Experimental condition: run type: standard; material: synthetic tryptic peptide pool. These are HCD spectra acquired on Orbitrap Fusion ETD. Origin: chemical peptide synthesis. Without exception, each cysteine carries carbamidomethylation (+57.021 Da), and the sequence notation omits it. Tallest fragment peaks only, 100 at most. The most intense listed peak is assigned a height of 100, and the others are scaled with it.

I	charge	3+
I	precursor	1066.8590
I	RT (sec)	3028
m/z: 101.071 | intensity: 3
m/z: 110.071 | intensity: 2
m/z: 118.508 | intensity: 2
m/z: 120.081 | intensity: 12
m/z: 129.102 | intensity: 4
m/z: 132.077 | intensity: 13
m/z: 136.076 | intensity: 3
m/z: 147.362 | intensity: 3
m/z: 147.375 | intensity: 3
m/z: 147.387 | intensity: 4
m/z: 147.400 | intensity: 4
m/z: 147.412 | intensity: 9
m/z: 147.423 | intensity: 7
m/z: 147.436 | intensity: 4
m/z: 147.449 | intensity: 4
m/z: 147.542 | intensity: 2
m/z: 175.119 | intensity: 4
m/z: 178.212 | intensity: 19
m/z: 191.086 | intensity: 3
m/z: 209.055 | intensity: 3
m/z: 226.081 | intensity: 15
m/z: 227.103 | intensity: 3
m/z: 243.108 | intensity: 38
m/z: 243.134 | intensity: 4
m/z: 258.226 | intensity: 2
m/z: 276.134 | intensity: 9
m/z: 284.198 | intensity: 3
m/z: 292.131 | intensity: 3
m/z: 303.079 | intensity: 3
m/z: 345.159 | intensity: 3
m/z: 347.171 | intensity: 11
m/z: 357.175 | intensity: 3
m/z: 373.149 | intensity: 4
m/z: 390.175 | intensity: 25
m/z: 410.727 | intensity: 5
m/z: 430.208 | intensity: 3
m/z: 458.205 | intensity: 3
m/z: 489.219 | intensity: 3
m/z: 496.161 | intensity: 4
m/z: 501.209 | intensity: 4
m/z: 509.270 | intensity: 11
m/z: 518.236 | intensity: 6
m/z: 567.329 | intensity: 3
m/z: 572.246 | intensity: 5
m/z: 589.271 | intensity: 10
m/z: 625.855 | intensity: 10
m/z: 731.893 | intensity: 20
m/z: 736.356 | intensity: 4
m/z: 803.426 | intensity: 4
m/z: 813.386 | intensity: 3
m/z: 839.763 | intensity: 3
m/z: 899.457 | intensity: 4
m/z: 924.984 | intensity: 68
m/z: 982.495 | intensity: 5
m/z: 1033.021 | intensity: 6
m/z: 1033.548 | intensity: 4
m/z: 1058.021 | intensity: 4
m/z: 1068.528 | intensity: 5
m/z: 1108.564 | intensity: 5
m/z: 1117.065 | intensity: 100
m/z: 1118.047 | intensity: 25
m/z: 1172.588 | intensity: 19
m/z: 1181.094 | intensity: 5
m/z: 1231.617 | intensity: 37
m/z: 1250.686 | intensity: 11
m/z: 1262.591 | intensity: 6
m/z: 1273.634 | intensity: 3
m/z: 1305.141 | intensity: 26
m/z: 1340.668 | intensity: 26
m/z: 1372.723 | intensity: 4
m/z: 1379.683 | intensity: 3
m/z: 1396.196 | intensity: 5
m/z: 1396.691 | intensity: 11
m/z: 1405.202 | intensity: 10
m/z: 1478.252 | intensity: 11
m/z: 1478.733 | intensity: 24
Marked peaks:
  101.071 Imm-Q
  120.081 Imm-F
  175.119 y1
  226.081 b2-NH3
  227.103 internal EP
  243.108 b2
  276.134 internal QF
  347.171 internal FQA
  373.149 b3-NH3
  390.175 b3
  410.727 y7++
  501.209 b4-NH3
  518.236 b4
  572.246 b5-NH3
  589.271 b5
  625.855 y11++
  731.893 y13++
  924.984 y17++
  982.495 y18++
  1033.021 y19++
  1068.528 y20++
  1108.564 y21-NH3++
  1117.065 y21++
  1172.588 y22-NH3++
  1181.094 y22++
  1231.617 y23++
  1250.686 y11
  1305.141 y24++
  1340.668 y25++
  1396.196 y26-NH3++
  1396.691 y26-NH3++ iso1
First choice: NQFQAFTQPATDGLSEPDVFAIAPFRSSR selected as M+1
Certainty: fairly high, 90%
Next best: none
Modifications: none
Formula: C143H213N39O45
Calculated monoisotopic mass: 3196.5578 Da
Intensity explained: 67%
Order not fixed by the main ion series: N1-Q2, G13-E16, P17-D18, V19-I22, A23-S28